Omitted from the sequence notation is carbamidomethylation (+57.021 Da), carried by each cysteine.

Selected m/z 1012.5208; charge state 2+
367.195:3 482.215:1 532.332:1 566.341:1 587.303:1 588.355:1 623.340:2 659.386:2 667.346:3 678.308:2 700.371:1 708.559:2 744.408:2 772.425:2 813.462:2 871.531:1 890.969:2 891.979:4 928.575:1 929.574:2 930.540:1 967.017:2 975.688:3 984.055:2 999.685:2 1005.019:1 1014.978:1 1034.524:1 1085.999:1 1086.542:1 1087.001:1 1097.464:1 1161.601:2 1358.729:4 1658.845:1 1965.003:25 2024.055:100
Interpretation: [Gln->pyro-Glu]-QALADGKPVAGICAGTTALAR
Chance of being right: 60%
Other possibilities: anything else - 40%
Identified fragments: y12 at 1161.601 | b4 at 367.195 | b5 at 482.215 | b7 at 667.346 | precursor at 2024.055

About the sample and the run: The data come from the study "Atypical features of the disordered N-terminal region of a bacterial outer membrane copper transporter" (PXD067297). Organism(s): Caulobacter vibrioides NA1000. Digest: trypsin. Spectrometer: timsTOF Pro.